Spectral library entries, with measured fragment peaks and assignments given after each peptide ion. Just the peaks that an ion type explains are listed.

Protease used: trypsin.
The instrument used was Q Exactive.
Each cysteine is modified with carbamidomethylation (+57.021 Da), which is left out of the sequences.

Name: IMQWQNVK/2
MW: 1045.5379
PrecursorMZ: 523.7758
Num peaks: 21
129.102 999 y1-H2O
130.086 388 y1-NH3
147.113 519 y1
159.092 180 imm W
217.137 820 a2
245.132 99 b2
246.181 156 y2
342.175 88 internal QNV
343.198 86 y3-NH3
360.225 303 y3
429.187 139 internal WQN
443.203 76 internal QWQ
446.186 47 internal MQW
470.275 111 y4-H2O
471.257 252 y4-NH3
488.284 168 y4
528.256 54 internal WQNV
674.363 321 y5
785.396 180 y6-NH3
802.422 137 y6
933.457 89 y7
Certainty: very strong

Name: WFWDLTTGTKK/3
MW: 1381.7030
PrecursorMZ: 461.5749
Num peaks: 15
120.081 665 imm F
129.102 999 y1-H2O
130.086 228 y1-NH3
147.113 312 y1
159.092 570 imm W
275.208 91 y2
306.160 165 a2
334.156 53 b2
376.255 22 y3
433.277 96 y4
449.183 50 internal FWD
534.324 108 y5
635.373 75 y6
748.457 38 y7
863.483 59 y8
Certainty: very strong

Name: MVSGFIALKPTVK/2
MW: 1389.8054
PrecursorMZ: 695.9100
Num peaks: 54
120.081 372 imm F
129.102 553 y1-H2O
130.086 82 y1-NH3
145.061 26 internal SG
147.113 122 y1
157.133 22 internal IA-CO
177.102 27 internal GF-CO
181.097 46 internal PT-H2O
185.129 45 internal IA
187.107 37 internal VS
199.108 42 internal PT
203.121 999 a2
205.097 29 internal GF
226.119 31 internal VSG-H2O
226.155 22 internal KP
228.170 25 y2-H2O
231.116 220 b2
233.165 48 internal FI-CO
242.186 77 internal LK
244.129 33 internal VSG
246.181 73 y2
261.160 29 internal FI
274.118 13 internal SGF-H2O
280.166 70 internal PTV-H2O
292.129 278 internal SGF
298.176 50 internal PTV
298.212 22 internal IAL
313.224 12 internal ALK
318.151 58 b3
318.181 50 internal GFI
329.219 12 y3-H2O
332.196 47 internal FIA
347.230 36 y3
357.161 27 b4-H2O
375.169 26 b4
378.753 28 y7 2+
389.219 92 internal GFIA
391.198 28 internal VSGF
405.213 94 internal SGFI
426.269 136 y4-H2O
435.294 11 y8 2+
444.282 571 y4
494.246 50 a5
508.827 13 y9 2+
522.238 32 b5
554.364 42 y5-H2O
572.380 149 y5
580.856 13 y11 2+
685.461 109 y6
756.498 253 y7
869.583 127 y8
1016.654 12 y9
1073.674 25 y10
1160.704 116 y11
Certainty: very strong

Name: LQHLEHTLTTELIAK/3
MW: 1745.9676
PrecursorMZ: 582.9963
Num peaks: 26
129.102 999 y1-H2O
130.086 463 y1-NH3
147.113 485 y1
200.139 104 y2-H2O
201.124 78 y2-NH3
218.150 357 y2
225.123 134 b2-NH3
242.150 119 b2
331.234 109 y3
332.145 96 internal TTE
344.180 113 internal TEL
361.198 52 b3-H2O
362.183 160 b3-NH3
379.209 151 b3
379.700 61 b6 2+
380.195 92 internal HLE
421.220 54 b7-H2O 2+
430.225 75 b7 2+
444.319 57 y4
445.229 151 internal LTTE
528.280 59 b9-H2O 2+
578.809 52 b10-H2O 2+
621.336 77 b5
643.330 73 b11-H2O 2+
674.408 102 y6
775.456 135 y7
Certainty: very strong

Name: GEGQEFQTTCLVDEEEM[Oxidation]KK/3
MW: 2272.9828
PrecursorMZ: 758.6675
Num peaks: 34
120.081 698 imm F
129.102 999 y1-H2O
130.086 301 y1-NH3
133.043 347 imm C(cam)
147.113 778 y1
159.077 572 a2
169.061 251 b2-H2O
187.071 753 b2
244.093 123 b3
275.207 152 y2
297.121 120 internal EGQ-H2O
315.130 173 internal EGQ
354.141 101 b4-H2O
355.124 81 b4-NH3
375.170 82 internal TCL
387.166 142 internal QEF-H2O
405.177 97 internal QEF
422.246 156 y3
488.216 89 internal CLVD
551.286 92 y4
616.334 82 y5-CH4SO
680.329 144 y5
745.372 135 y6-CH4SO
809.367 210 y6
860.399 443 y7-CH4SO
924.398 462 y7
959.473 239 y8-CH4SO
1023.465 264 y8
1072.552 160 y9-CH4SO
1232.589 138 y10-CH4SO
1296.591 95 y10
1333.637 105 y11-CH4SO
1397.627 130 y11
1434.687 125 y12-CH4SO
Certainty: very strong